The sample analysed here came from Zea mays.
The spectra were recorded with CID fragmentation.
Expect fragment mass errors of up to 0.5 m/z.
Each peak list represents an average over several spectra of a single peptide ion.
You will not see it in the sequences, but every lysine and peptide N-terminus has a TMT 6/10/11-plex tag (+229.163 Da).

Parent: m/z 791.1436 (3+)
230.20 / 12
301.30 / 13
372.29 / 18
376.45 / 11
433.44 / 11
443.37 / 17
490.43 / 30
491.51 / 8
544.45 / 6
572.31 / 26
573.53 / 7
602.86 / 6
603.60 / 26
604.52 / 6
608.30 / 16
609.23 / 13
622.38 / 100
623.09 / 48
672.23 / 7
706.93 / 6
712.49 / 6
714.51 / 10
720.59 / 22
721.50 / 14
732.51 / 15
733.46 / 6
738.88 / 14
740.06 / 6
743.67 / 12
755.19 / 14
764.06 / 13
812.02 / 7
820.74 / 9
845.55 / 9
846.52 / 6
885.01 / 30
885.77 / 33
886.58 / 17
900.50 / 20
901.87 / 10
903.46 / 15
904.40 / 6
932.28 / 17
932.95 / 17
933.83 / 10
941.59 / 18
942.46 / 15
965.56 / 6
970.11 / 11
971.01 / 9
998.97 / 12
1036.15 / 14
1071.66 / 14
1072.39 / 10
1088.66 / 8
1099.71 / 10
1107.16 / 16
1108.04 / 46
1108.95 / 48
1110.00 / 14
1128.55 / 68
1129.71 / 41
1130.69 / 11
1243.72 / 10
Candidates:
1. AAAESNLKPVSLELGGK [99%]
Elemental formula: C97[13C]12H186N23[15N]3O31
Explained intensity: 56%
Bond coverage: 13 of 16
Residues whose order the peaks leave open: S5-L7, P9-V10
Fragment ions:
| m/z | ion |
|---|---|
| 301.30 | b1 |
| 372.29 | b2 |
| 376.45 | y1 |
| 433.44 | y2 |
| 443.37 | b3 |
| 490.43 | y3 |
| 491.51 | y3+i |
| 544.45 | a4 |
| 572.31 | b4 |
| 603.60 | y4 |
| 604.52 | y4+i |
| 622.38 | b8^2 |
| 714.51 | y5-18 |
| 720.59 | b10^2 |
| 732.51 | y5 |
| 733.46 | y5+i |
| 743.67 | y10^2 |
| 755.19 | b11-18^2 |
| 764.06 | b11^2 |
| 820.74 | b12^2 |
| 845.55 | y6 |
| 846.52 | y6+i |
| 885.01 | b13^2 |
| 900.50 | y13^2 |
| 941.59 | b14^2 |
| 965.56 | y14^2 |
| 970.11 | b15^2 |
| 998.97 | b16^2 |
| 1036.15 | y16^2 |
| 1128.55 | y9 |
| 1129.71 | y9+i |
| 1243.72 | b8 |